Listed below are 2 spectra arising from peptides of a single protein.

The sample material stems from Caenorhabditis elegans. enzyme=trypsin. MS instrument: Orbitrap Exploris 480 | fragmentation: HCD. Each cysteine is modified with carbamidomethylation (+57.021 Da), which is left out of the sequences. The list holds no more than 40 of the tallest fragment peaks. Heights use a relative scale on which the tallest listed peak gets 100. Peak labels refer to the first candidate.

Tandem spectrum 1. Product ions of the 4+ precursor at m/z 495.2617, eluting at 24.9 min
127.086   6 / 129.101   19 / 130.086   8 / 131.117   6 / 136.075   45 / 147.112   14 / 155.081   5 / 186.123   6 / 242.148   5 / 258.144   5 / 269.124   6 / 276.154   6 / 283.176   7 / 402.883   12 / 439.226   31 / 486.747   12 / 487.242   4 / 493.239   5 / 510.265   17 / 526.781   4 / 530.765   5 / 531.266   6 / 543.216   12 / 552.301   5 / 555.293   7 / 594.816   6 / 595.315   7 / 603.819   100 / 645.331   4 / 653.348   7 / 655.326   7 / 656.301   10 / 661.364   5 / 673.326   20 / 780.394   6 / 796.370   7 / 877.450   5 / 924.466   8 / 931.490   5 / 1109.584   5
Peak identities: 127.09 (internal GP-CO), 129.10 (y1-H2O), 130.09 (y1-NH3), 136.08 (Imm-Y), 147.11 (y1), 155.08 (internal GP), 186.12 (internal GK), 242.15 (b2), 258.14 (y2-H2O), 269.12 (internal GPN), 276.15 (y2), 283.18 (internal PGK), 402.88 (y10^3), 493.24 (b5-NH3), 510.27 (b5), 526.78 (y8^2), 552.30 (y4), 555.29 (y9^2), 594.82 (y10-H2O^2), 595.32 (y10-NH3^2), 603.82 (y10^2), 645.33 (a6), 653.35 (y11^2), 655.33 (b6-H2O), 656.30 (b6-NH3), 673.33 (b6), 796.37 (y6), 924.47 (y7), 1109.58 (y9)
Proposed peptide: IQGPNYVPGKKEDLYEK
ID confidence: very strong, 99%
Other candidates: -

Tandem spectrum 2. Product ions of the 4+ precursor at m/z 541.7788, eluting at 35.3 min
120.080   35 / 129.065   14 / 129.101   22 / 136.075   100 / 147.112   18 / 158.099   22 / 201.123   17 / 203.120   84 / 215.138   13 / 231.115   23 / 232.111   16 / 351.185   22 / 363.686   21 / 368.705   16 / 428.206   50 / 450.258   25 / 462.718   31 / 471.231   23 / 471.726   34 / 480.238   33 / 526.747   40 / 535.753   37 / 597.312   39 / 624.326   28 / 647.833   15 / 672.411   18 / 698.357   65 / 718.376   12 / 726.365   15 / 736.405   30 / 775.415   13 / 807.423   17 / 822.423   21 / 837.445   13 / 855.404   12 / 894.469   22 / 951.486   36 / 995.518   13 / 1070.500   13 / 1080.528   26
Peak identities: 120.08 (Imm-F), 129.10 (y1-H2O), 147.11 (y1), 201.12 (internal VT), 351.19 (b3), 363.69 (b6^2), 368.71 (y6^2), 428.21 (b7^2), 450.26 (b4), 462.72 (b8-H2O^2), 471.73 (b8^2), 526.75 (b9-H2O^2), 535.75 (b9^2), 726.37 (b6), 736.41 (y6), 837.45 (y7), 855.40 (b7), 894.47 (y8), 995.52 (y9), 1070.50 (b9)
Proposed peptide: RGHVFEESQVTGTPM[Oxidation]FVVK
ID confidence: very strong, 99%
Other candidates: -

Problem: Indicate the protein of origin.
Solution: Elongation factor 2 (eef-2, P29691).

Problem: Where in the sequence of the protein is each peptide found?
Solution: IQGPNYVPGKKEDLYEK (423-439), RGHVFEESQVTGTPMFVVK (761-779).

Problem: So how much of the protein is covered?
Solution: 36 of the 852 residues, or 4%.